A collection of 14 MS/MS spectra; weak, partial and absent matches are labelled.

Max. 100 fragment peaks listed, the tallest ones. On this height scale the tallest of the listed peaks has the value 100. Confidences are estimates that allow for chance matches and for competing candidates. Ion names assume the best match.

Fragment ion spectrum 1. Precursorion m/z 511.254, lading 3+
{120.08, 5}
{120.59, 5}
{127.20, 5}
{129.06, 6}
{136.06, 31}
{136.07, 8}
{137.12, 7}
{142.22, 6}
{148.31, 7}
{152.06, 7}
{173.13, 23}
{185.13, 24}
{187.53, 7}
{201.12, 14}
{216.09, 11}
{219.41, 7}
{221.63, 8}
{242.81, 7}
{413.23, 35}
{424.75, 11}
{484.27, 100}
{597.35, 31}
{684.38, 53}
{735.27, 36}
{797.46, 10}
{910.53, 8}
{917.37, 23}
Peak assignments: y1 = 185.13; y3 = 413.23; y4 = 484.27; y5 = 597.35; y6 = 684.38; y7 = 797.46; b6 = 735.27; b8-H2O = 917.37; int IS-CO = 173.13; int IS = 201.12
Proposed sequence: K[Label:13C(6)15N(2)]QSS[Phospho]SEISLAVER[Label:13C(6)15N(4)] 45% / K[Label:13C(6)15N(2)]QS[Phospho]SSEISLAVER[Label:13C(6)15N(4)] 35% / K[Label:13C(6)15N(2)]QSSS[Phospho]EISLAVER[Label:13C(6)15N(4)] 20%
Positional isomers that this scan does not fully resolve.
Source protein: Protein PRRC2A (PRRC2A, P48634); Observed mass: 1530.740 Da

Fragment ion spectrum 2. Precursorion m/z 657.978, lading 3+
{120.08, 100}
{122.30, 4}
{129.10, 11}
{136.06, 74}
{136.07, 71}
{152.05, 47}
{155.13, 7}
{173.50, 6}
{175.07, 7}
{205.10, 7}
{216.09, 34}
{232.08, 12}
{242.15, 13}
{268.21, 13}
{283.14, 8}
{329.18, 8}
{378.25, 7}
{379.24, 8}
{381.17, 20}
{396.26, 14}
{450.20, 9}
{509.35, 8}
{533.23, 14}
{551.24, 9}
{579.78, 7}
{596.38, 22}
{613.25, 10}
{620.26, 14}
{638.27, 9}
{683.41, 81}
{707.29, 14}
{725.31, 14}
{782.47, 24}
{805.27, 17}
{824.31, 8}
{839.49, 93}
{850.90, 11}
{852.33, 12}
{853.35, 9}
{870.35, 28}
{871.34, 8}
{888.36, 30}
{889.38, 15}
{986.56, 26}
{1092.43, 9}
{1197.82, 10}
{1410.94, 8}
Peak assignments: y1 = 155.13; y2 = 268.21; y3 = 396.26; y4 = 509.35; y5 = 596.38; y6 = 683.41; y7 = 782.47; y8 = 839.49; y9 = 986.56; b2 = 175.07; y3-H2O = 378.25; y3-NH3 = 379.24; b7-H3PO4 = 638.27; b8-H3PO4 = 725.31; b8-H2O = 805.27; b9-H3PO4 = 888.36; b11-H3PO4 = 1092.43; int FG = 205.10; int LQ = 242.15; int SLQ = 329.18; int PPGE = 381.17; imm. F = 120.08; imm. Y = 136.07
Proposed sequence: SST[Phospho]PPGESYFGVSSLQLK[Label:13C(6)15N(2)] 75% / SSTPPGES[Phospho]YFGVSSLQLK[Label:13C(6)15N(2)] 5% / SS[Phospho]TPPGESYFGVSSLQLK[Label:13C(6)15N(2)] 5% / S[Phospho]STPPGESYFGVSSLQLK[Label:13C(6)15N(2)] 5%
Positional isomers that this scan does not fully resolve.
Source protein: Serine/arginine repetitive matrix protein 2 (SRRM2, Q9UQ35); Observed mass: 1970.912 Da

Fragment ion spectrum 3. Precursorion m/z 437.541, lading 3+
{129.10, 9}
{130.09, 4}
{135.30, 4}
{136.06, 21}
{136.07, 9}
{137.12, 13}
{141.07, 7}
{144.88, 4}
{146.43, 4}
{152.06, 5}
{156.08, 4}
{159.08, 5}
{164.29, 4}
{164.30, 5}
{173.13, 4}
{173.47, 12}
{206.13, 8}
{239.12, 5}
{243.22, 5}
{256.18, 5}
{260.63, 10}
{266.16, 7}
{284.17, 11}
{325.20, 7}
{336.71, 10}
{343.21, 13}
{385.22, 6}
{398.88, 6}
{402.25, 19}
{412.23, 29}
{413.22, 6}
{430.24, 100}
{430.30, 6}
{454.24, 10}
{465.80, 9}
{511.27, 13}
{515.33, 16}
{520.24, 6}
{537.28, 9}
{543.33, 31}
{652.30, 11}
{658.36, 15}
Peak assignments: y2 = 284.17; y3 = 385.22; b2 = 256.18; b3 = 343.21; b4 = 430.24; b5 = 543.33; b6 = 658.36; y1-H2O = 129.10; y1-NH3 = 130.09; y2-H2O = 266.16; y4-H3PO4 = 454.24; b3-H2O = 325.20; b4-H2O = 412.23; b4-NH3 = 413.22; a4 = 402.25; a5 = 515.33; int TH = 239.12
Proposed sequence: RVSSLDTS[Phospho]THK 85% / RVSSLDT[Phospho]STHK 10%
Positional isomers that this scan does not fully resolve.
Modifications: phosphorylation on S8; Source protein: ATP-dependent RNA helicase DDX50 (DDX50, Q9BQ39); Observed mass: 1309.601 Da

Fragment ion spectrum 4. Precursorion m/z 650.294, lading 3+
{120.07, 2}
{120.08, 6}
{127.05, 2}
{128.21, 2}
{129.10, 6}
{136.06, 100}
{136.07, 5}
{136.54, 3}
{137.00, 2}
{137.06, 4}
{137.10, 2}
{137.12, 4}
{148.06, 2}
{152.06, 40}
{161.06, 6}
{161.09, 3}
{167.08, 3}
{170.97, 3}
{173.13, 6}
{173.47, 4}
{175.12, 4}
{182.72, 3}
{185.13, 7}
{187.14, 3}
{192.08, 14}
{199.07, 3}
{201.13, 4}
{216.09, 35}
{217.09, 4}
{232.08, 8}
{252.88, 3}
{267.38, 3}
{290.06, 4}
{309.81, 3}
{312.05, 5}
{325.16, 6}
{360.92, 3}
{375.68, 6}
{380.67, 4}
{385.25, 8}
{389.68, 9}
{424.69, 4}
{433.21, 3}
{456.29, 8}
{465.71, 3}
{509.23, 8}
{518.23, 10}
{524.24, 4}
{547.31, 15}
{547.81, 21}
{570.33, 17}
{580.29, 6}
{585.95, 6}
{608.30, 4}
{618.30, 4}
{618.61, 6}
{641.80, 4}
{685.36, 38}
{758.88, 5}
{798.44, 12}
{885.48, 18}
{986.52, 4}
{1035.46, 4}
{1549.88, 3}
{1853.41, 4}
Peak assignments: y1 = 185.13; y3 = 385.25; y4 = 456.29; y5 = 570.33; y6 = 685.36; y7 = 798.44; y8 = 885.48; y9 = 986.52; b4 = 580.29; b5-H3PO4++ = 325.16; b6-H3PO4++ = 389.68; imm. F = 120.08
Proposed sequence: ER[Label:13C(6)15N(4)]HFS[Phospho]ESTSIDNALSR[Label:13C(6)15N(4)] 98%
Modifications: a heavy SILAC label on R2, phosphorylation on S5 and a heavy SILAC label on R16; Source protein: Exophilin-5 (EXPH5, Q8NEV8); Observed mass: 1947.860 Da

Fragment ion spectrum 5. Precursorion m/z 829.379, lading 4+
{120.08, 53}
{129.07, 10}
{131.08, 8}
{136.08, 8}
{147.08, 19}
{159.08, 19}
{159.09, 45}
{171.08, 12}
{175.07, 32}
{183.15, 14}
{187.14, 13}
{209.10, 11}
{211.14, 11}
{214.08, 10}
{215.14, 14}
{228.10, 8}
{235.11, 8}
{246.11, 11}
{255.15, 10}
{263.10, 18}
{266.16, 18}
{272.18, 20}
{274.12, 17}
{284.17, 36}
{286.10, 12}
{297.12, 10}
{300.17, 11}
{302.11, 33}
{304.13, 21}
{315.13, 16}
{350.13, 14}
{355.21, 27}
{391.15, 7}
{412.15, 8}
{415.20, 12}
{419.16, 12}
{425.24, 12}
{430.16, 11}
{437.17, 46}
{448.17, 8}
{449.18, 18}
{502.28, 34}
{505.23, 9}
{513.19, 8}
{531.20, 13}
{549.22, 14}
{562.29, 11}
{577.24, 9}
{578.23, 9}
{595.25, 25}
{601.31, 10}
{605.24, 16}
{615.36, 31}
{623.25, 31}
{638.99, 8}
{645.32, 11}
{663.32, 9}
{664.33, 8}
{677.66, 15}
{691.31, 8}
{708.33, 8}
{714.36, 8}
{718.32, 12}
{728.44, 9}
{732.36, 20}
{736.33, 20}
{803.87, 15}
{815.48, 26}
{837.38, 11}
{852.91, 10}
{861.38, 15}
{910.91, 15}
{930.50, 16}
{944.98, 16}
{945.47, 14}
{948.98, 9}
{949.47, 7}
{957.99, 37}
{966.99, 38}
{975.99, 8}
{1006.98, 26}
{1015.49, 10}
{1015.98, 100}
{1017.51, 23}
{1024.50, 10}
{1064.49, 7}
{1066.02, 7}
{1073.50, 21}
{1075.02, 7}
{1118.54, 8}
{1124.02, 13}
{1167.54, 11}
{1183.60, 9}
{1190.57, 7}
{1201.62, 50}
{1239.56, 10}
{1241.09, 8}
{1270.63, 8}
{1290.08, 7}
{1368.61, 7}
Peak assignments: y2 = 284.17; y3 = 355.21; y4 = 502.28; y5 = 615.36; y6 = 728.44; y7 = 815.48; y8 = 930.50; y11 = 1201.62; y11++ = 601.31; y12 = 1368.61; y14++ = 803.87; y15++ = 861.38; y16++ = 910.91; y18++ = 1015.98; y18+++ = 677.66; y19++ = 1073.50; y20++ = 1124.02; y21++ = 1167.54; y23++ = 1239.56; y24++ = 1290.08; b2 = 175.07; b4 = 437.17; b5 = 623.25; b6 = 736.33; b7 = 837.38; y2-H2O = 266.16; y11-H2O = 1183.60; y12-H3PO4 = 1270.63; y18-H3PO4++ = 966.99; y18-H2O++ = 1006.98; y19-H3PO4++ = 1024.50; y19-H2O++ = 1064.49; y20-H3PO4++ = 1075.02; y21-H3PO4++ = 1118.54; y23-H3PO4++ = 1190.57; b3-H2O = 304.13; b4-H2O = 419.16; b5-H2O = 605.24; b6-H2O = 718.32; a2 = 147.08; a5 = 595.25; a6 = 708.33; int TG-CO = 131.08; int TG = 159.08; int PL-CO = 183.15; int LT-CO = 187.14; int AH = 209.10; int PL = 211.14; int LT = 215.14; int TGS-H2O = 228.10; int SF = 235.11; int TGS = 246.11; int FD = 263.10; int WL-CO = 272.18; int DW-CO = 274.12; int WL = 300.17; int DW = 302.11; int SFD = 350.13; int SSTD = 391.15; int DWL = 415.20; int DPLV = 425.24; int FDW = 449.18; int PLVDH = 562.29; imm. F = 120.08; imm. W = 159.09
Proposed sequence: SSFDWLTGSSTDPLVDHTS[Phospho]PSSDSLLFAHK 98%
Modifications: phosphorylation on S19; Source protein: DNA-dependent protein kinase catalytic subunit (PRKDC, P78527); Observed mass: 3313.487 Da

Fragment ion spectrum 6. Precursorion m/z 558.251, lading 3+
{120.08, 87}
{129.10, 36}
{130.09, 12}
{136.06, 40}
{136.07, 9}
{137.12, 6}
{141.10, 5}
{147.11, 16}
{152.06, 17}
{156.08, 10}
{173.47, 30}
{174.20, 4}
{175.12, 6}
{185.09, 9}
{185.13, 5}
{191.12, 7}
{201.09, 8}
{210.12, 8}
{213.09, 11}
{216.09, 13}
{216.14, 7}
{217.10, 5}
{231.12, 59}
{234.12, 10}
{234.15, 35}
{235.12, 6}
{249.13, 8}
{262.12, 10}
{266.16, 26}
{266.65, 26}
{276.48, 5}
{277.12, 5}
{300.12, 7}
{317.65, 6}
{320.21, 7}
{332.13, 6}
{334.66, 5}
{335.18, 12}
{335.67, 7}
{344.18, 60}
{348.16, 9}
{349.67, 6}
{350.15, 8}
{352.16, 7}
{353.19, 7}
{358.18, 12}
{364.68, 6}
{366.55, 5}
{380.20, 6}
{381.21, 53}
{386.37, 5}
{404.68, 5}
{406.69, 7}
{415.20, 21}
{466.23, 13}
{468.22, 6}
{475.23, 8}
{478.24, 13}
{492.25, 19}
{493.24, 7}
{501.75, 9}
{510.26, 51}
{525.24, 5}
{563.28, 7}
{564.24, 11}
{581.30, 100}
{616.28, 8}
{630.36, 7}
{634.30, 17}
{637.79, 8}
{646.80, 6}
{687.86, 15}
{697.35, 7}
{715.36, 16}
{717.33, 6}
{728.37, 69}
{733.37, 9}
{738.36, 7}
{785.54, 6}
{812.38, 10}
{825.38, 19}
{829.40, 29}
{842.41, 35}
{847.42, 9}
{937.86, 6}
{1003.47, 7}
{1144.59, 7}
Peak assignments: y1 = 147.11; y2 = 234.15; y3 = 381.21; y4 = 510.26; y5 = 581.30; y6 = 728.37; y6++ = 364.68; y7 = 842.41; b2 = 266.16; b4 = 478.24; y1-H2O = 129.10; y1-NH3 = 130.09; y2-H2O = 216.14; y4-H2O = 492.25; y4-NH3 = 493.24; y5-H2O = 563.28; y7-NH3 = 825.38; b2-NH3 = 249.13; b6-H3PO4 = 634.30; b6-H3PO4++ = 317.65; b7-H3PO4 = 733.37; b8-H3PO4 = 847.42; int PD-CO = 185.09; int AE = 201.09; int PD = 213.09; int NF-CO = 234.12; int HP = 235.12; int NF = 262.12; int EF = 277.12; int FAE = 348.16; int HPD = 350.15; imm. F = 120.08
Proposed sequence: KHPDS[Phospho]SVNFAEFSK 60% / KHPDSS[Phospho]VNFAEFSK 40%
Positional isomers that this scan does not fully resolve.
Source protein: High mobility group protein B2 (HMGB2, P26583); Observed mass: 1671.731 Da

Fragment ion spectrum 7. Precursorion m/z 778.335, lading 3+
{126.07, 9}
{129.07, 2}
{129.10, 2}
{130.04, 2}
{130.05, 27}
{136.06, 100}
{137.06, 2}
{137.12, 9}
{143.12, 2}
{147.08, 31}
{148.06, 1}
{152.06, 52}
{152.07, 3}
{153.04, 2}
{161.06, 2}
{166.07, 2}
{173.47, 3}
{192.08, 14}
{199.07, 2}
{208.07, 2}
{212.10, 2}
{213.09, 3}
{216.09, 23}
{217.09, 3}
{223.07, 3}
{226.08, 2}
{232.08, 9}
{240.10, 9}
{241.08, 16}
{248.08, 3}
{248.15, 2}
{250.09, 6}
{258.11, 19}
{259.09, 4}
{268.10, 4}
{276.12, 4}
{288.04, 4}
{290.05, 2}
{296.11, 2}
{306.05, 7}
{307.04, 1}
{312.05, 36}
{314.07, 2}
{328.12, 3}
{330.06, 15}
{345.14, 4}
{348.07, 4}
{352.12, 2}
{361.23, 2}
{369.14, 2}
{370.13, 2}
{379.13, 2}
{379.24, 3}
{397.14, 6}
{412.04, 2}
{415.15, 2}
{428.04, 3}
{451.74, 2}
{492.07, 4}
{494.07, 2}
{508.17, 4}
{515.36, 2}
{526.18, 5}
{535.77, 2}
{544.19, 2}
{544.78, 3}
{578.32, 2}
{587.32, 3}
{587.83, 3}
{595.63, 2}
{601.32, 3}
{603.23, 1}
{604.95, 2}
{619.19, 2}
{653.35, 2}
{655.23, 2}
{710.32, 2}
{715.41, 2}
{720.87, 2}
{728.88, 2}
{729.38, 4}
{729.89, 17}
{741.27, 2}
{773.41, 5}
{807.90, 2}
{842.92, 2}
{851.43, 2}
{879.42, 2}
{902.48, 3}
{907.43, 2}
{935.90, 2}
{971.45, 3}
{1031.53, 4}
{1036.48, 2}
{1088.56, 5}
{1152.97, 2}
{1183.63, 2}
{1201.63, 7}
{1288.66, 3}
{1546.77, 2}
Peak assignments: y1 = 147.08; y2 = 276.12; b3 = 379.24; b4 = 515.36; b7 = 902.48; b7++ = 451.74; b8 = 1031.53; b9 = 1088.56; b9++ = 544.78; b10 = 1201.63; b10++ = 601.32; b11 = 1288.66; y1-H2O = 129.07; y1-NH3 = 130.05; y2-H2O = 258.11; y2-NH3 = 259.09; y5-H2O = 603.23; b3-H2O = 361.23; b9-H2O++ = 535.77; b10-H2O = 1183.63; b14-H3PO4++ = 807.90; int SQE = 345.14
Proposed sequence: K[Label:13C(6)15N(2)]LEK[Label:13C(6)15N(2)]EEEEGISQES[Phospho]SEEEQ 60% / K[Label:13C(6)15N(2)]LEK[Label:13C(6)15N(2)]EEEEGISQESS[Phospho]EEEQ 30% / K[Label:13C(6)15N(2)]LEK[Label:13C(6)15N(2)]EEEEGIS[Phospho]QESSEEEQ 5%
Positional isomers that this scan does not fully resolve.
Source protein: High mobility group protein HMG-I/HMG-Y (HMGA1, P17096); Observed mass: 2331.983 Da

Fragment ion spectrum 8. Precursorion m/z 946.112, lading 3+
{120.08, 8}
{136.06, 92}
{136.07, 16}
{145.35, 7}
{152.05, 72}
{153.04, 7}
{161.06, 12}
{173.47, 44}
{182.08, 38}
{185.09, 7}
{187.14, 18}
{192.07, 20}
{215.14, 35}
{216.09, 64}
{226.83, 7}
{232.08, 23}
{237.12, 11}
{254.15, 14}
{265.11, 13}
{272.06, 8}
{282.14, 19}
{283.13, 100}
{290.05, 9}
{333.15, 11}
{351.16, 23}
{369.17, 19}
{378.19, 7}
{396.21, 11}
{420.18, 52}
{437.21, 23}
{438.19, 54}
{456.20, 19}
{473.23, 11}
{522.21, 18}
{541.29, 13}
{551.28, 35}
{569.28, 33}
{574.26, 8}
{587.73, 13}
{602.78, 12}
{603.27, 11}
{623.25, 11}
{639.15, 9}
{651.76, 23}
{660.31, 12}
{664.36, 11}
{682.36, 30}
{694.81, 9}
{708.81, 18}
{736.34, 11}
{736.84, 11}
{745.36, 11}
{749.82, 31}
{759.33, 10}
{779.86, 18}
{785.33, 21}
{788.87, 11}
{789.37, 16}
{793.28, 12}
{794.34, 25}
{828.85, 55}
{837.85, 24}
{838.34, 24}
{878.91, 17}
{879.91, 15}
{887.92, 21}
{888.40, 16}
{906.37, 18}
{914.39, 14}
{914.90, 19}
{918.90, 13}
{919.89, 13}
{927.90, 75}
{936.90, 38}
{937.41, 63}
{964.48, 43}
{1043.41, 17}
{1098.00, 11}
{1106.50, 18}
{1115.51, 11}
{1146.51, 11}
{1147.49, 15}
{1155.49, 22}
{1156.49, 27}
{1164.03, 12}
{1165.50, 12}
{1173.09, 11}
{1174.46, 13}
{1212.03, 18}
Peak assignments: y1 = 182.08; y2 = 283.13; y3 = 396.21; y9 = 964.48; b2 = 254.15; b7 = 793.28; b8 = 906.37; b9 = 1043.41; b9++ = 522.21; b10 = 1174.46; b10++ = 587.73; b11++ = 623.25; b12++ = 651.76; b15++ = 794.34; b16++ = 837.85; b18++ = 936.90; y2-H2O = 265.11; y3-H2O = 378.19; b2-NH3 = 237.12; b3-NH3 = 351.16; b4-H2O = 437.21; b4-NH3 = 438.19; b9-H3PO4++ = 473.23; b11-H3PO4++ = 574.26; b12-H3PO4++ = 602.78; b14-H2O++ = 749.82; b15-H3PO4++ = 745.36; b15-H2O++ = 785.33; b16-H3PO4++ = 788.87; b16-H2O++ = 828.85; b18-H3PO4++ = 887.92; b18-H2O++ = 927.90; b23-H3PO4++ = 1115.51; b23-H2O++ = 1155.49; b24-H2O++ = 1212.03; int SP = 185.09; int LT-CO = 187.14; int LT = 215.14; int PPS = 282.14; int PPSS = 369.17; int PPSSS = 456.20; int PPSSSI = 569.28; imm. Y = 136.07; b16-H3PO4++ 13C = 789.37; b16++ 13C = 838.34; b18++ 13C = 937.41
Proposed sequence: R[Label:13C(6)15N(4)]SNSS[Phospho]GNLHMAGLTASPTPPSSSIITY 45% / R[Label:13C(6)15N(4)]SNS[Phospho]SGNLHMAGLTASPTPPSSSIITY 40% / R[Label:13C(6)15N(4)]S[Phospho]NSSGNLHMAGLTASPTPPSSSIITY 10%
Positional isomers that this scan does not fully resolve.
Source protein: Serine/threonine-protein kinase tousled-like 1 (TLK1, Q9UKI8); Observed mass: 2835.314 Da

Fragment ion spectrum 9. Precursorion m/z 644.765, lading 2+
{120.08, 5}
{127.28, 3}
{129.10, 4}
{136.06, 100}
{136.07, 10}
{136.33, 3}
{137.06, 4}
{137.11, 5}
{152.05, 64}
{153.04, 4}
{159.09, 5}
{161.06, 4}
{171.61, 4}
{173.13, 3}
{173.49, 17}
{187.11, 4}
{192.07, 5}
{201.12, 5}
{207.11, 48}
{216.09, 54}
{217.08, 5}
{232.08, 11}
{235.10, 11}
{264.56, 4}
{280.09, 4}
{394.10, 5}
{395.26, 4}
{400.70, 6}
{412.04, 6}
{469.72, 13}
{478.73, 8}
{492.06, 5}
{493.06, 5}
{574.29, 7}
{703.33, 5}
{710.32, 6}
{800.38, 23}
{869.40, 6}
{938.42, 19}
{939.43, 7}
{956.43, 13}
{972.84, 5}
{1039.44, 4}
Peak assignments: y4 = 574.29; y5 = 703.33; y6 = 800.38; y6++ = 400.70; b2 = 235.10; y7-H3PO4 = 869.40; y8-H3PO4 = 956.43; a2 = 207.11; int S[Phospho]PE = 394.10; imm. F = 120.08
Proposed sequence: SFSS[Phospho]PENFQR[Label:13C(6)15N(4)] 85% / SFS[Phospho]SPENFQR[Label:13C(6)15N(4)] 10%
Positional isomers that this scan does not fully resolve.
Modifications: phosphorylation on S4 and a heavy SILAC label on R10; Source protein: RNA-binding protein 7 (RBM7, Q9Y580); Observed mass: 1287.515 Da

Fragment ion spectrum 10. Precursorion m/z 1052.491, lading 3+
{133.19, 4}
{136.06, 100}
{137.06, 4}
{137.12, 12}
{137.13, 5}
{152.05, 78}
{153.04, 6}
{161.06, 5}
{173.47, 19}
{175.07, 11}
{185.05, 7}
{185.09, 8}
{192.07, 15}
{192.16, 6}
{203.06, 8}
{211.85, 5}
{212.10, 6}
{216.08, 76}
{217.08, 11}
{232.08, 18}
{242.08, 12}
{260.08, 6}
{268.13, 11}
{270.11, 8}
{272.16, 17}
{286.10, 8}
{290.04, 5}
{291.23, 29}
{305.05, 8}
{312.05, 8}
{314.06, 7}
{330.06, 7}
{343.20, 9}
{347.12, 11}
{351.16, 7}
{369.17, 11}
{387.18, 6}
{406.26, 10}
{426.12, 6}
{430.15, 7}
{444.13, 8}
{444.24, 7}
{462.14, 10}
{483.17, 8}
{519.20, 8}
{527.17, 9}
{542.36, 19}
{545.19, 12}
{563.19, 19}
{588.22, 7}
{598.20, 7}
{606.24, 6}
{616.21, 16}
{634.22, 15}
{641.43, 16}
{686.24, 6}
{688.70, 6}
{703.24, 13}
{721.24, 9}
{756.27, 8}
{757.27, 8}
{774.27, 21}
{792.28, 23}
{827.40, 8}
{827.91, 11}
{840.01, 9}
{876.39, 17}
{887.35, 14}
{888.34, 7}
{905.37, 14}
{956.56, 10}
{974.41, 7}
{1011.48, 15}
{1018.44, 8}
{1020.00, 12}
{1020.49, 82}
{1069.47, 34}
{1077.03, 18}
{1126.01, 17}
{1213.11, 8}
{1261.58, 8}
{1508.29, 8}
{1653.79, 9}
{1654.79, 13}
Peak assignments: y2 = 291.23; y3 = 406.26; y4 = 542.36; y5 = 641.43; y8 = 956.56; y14 = 1654.79; y14++ = 827.91; y15++ = 876.39; y19++ = 1069.47; y20++ = 1126.01; y23++ = 1261.58; b2 = 203.06; b3 = 260.08; b4 = 347.12; b5 = 462.14; b6 = 563.19; b7 = 634.22; b8 = 721.24; b9 = 792.28; b10 = 905.37; b11 = 1018.44; y1-H2O = 137.12; y15-H3PO4 = 1653.79; y15-H3PO4++ = 827.40; y19-H3PO4++ = 1020.49; y20-H3PO4++ = 1077.03; b2-H2O = 185.05; b3-H2O = 242.08; b5-H2O = 444.13; b6-H2O = 545.19; b7-H2O = 616.21; b8-H2O = 703.24; b9-H2O = 774.27; b10-H2O = 887.35; a2 = 175.07; a3 = 232.08; int PS = 185.09; int SAI = 272.16; int ASAI = 343.20; int PSTT = 387.18; b10-H2O 13C = 888.34
Proposed sequence: DSGSDTASAIIPSTTPSVDS[Phospho]DDESVVK[Label:13C(6)15N(2)]DK[Label:13C(6)15N(2)]K[Label:13C(6)15N(2)] 50% / DSGSDTASAIIPSTTPS[Phospho]VDSDDESVVK[Label:13C(6)15N(2)]DK[Label:13C(6)15N(2)]K[Label:13C(6)15N(2)] 40% / DSGSDTASAIIPSTTPSVDSDDES[Phospho]VVK[Label:13C(6)15N(2)]DK[Label:13C(6)15N(2)]K[Label:13C(6)15N(2)] 5%
Positional isomers that this scan does not fully resolve.
Source protein: Rab11 family-interacting protein 1 (RAB11FIP1, Q6WKZ4); Observed mass: 3154.451 Da

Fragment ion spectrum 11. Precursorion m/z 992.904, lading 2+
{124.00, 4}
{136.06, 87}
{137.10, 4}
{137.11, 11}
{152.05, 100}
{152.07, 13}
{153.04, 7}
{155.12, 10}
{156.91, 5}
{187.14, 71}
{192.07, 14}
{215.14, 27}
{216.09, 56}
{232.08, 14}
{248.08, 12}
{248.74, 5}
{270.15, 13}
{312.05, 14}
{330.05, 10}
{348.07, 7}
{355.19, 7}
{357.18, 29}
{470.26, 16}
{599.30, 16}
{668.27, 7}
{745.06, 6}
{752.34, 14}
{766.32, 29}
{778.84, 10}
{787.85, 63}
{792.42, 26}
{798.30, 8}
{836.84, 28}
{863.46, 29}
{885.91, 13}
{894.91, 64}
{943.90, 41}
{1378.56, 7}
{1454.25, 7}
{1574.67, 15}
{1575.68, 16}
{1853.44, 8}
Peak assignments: y1 = 155.12; y2 = 270.15; y3 = 357.18; y4 = 470.26; y5 = 599.30; y7 = 792.42; y8 = 863.46; b2 = 215.14; y1-H2O = 137.11; y15-H3PO4++ = 836.84; b4-H3PO4 = 355.19; a2 = 187.14; parent-H3PO4++ = 943.90
Proposed sequence: TIAS[Phospho]DS[Phospho]EEEAGK[Label:13C(6)15N(2)]ELSDK[Label:13C(6)15N(2)] 98%
Modifications: phosphorylation on S4, phosphorylation on S6, a heavy SILAC label on K12 and a heavy SILAC label on K17; Source protein: Protein IWS1 homolog (IWS1, Q96ST2); Observed mass: 1983.793 Da

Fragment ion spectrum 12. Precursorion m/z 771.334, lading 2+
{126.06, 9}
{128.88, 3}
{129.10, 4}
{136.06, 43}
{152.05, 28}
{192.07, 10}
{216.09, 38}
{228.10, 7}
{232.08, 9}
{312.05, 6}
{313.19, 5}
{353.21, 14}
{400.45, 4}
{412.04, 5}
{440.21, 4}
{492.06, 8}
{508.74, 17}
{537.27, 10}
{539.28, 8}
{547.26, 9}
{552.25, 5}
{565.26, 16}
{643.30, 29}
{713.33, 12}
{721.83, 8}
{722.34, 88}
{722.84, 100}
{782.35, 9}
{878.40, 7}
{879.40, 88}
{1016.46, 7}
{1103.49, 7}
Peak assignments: y3 = 353.21; y5 = 539.28; y8 = 782.35; y9 = 879.40; y9++ = 440.21; y10 = 1016.46; y10++ = 508.74; y11 = 1103.49; y11++ = 552.25; y13-H3PO4++ = 643.30; b3-H3PO4 = 228.10; b6-H3PO4 = 565.26; parent-H3PO4++ = 722.34; parent-H3PO4++ 13C = 722.84
Proposed sequence: SAS[Phospho]LSHPGGEGEPAR[Label:13C(6)15N(4)] 80% / S[Phospho]ASLSHPGGEGEPAR[Label:13C(6)15N(4)] 20%
Positional isomers that this scan does not fully resolve.
Source protein: Protein Shroom1 (SHROOM1, Q2M3G4); Observed mass: 1540.653 Da

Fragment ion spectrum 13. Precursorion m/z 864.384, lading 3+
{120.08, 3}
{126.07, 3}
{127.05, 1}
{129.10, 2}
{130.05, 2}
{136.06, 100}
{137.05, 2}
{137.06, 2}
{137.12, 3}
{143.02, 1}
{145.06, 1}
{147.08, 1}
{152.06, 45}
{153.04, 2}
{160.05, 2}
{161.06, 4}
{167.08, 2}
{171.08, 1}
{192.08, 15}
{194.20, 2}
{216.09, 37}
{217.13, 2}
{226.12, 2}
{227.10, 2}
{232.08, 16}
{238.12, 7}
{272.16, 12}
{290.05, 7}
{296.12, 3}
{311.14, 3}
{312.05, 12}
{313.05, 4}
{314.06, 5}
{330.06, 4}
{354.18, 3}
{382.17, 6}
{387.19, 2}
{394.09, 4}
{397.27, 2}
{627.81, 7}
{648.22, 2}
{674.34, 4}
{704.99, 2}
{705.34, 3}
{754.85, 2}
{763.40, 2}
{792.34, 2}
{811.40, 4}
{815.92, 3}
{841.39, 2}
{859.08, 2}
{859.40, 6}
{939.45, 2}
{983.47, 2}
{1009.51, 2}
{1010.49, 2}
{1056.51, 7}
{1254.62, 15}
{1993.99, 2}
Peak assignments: none made
Proposed sequence: unassigned
Observed mass: 2590.130 Da

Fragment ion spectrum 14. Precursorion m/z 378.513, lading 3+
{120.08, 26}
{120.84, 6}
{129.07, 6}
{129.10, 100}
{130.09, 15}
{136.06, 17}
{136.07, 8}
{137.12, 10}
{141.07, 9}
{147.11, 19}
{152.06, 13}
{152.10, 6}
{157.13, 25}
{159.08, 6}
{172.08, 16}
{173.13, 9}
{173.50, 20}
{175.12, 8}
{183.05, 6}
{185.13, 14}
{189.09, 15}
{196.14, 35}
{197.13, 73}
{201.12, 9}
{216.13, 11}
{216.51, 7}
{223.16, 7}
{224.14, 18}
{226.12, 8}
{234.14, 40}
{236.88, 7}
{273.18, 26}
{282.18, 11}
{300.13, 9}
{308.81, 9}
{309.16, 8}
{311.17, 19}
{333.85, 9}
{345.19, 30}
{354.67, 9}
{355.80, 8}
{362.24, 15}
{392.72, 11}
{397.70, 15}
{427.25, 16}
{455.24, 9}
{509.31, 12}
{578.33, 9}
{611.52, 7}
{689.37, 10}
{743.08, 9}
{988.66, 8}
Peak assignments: y1 = 147.11; y2 = 234.14; y3 = 362.24; y4 = 509.31; y1-H2O = 129.10; y1-NH3 = 130.09; y2-H2O = 216.13; y5-H3PO4 = 578.33; y7-H3PO4++ = 397.70; b2-H2O = 224.14; b3-H2O = 311.17; imm. F = 120.08
Proposed sequence: QLSES[Phospho]FKSK 50% / QLS[Phospho]ESFKSK 45%
Positional isomers that this scan does not fully resolve.
Source protein: FACT complex subunit SSRP1 (SSRP1, Q08945); Observed mass: 1132.517 Da

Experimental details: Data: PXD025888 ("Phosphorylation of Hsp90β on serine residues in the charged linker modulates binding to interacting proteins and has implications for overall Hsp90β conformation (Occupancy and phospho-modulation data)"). This one is from Homo sapiens. Instrument for these spectra: Orbitrap Fusion.